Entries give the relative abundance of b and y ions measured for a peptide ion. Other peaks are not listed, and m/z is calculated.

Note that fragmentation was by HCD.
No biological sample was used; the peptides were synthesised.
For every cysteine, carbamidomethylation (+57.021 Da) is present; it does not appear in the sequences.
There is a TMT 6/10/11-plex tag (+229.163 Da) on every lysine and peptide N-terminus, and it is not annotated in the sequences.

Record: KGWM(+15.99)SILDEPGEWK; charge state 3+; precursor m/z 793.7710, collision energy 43
[294.218, 50] = b1++; [322.728, 160] = b2++;
[376.276, 999] = y1; [415.768, 460] = b3++;
[423.240, 80] = y5++; [489.286, 220] = b4++;
[532.802, 270] = b5++; [562.355, 749] = y2;
[587.428, 160] = b1; [589.344, 90] = b6++;
[644.450, 90] = b2; [645.886, 30] = b7++;
[691.398, 150] = y3; [703.399, 80] = b8++;
[748.419, 350] = y4; [830.529, 90] = b3;
[845.472, 709] = y5; [974.514, 90] = y6;
[1089.541, 60] = y7; [1202.625, 50] = y8;
[1315.710, 20] = y9

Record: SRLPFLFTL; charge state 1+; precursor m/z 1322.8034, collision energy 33
[473.303, 999] = b2; [586.387, 519] = b3;
[737.423, 200] = y6; [830.509, 160] = b5;
[943.593, 140] = b6; [1090.661, 240] = b7;
[1191.709, 310] = b8

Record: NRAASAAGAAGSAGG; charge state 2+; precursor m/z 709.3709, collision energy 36
[133.061, 70] = y2; [204.098, 110] = y3;
[291.130, 50] = y4; [348.151, 50] = y5;
[419.188, 30] = y6; [436.251, 50] = b7++;
[464.762, 240] = b8++; [500.280, 509] = b9++;
[535.799, 490] = b10++; [564.310, 849] = b11++;
[607.826, 999] = b12++; [642.388, 20] = b4;
[643.344, 360] = b13++; [671.855, 210] = b14++;
[729.421, 20] = b5; [800.458, 40] = b6;
[871.495, 70] = b7; [928.516, 100] = b8;
[999.553, 130] = b9; [1070.590, 120] = b10;
[1127.612, 120] = b11; [1214.644, 50] = b12